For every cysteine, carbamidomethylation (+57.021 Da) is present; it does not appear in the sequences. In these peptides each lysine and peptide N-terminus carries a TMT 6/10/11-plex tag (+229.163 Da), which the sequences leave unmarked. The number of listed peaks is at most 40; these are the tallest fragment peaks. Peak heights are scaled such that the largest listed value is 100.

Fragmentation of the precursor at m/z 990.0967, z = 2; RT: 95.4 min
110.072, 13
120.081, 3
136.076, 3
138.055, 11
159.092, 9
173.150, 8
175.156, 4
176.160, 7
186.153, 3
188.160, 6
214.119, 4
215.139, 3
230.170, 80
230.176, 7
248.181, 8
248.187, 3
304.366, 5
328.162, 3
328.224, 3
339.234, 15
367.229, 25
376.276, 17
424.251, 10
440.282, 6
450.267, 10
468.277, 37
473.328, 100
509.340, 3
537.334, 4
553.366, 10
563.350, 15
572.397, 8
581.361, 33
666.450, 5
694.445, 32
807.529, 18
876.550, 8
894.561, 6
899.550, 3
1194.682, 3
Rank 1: HTIIISWGGVNVPK - 99%
PTMs: only the fixed ones
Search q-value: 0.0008
Protein: Filamin-C (FLNC, Q14315)
Position in protein: 738-751
Species: Homo sapiens
Ion assignments: 473.328 [y2] | 230.170 [whole tag] | 468.277 [b2] | 581.361 [b3] | 694.445 [b4] | 367.229 [b1] | 807.529 [b5] | 376.276 [y1] | 339.234 [a1] | 563.350 [b3-H2O] | 110.072 [H immonium] | 450.267 [b2-H2O] | 553.366 [a3] | 159.092 [W immonium] | 876.550 [b6-H2O] | 572.397 [y3] | 440.282 [a2] | 894.561 [b6] | 666.450 [a4] | 214.119 [int(VN)] | 899.550 [y7] | 215.139 [int(TI)] | 328.224 [int(TII)] | 1194.682 [b9] | 328.162 [int(GGVN)]

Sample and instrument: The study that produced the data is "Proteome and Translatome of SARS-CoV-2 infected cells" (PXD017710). The sample was obtained from Homo sapiens. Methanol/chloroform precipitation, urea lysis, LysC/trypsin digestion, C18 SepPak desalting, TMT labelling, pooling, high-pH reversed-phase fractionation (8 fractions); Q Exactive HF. Recorded for this sample: run type: fraction series; material: cells; fraction: 8. The protease used was trypsin. The instrument was Q Exactive HF, and the fragmentation method was HCD.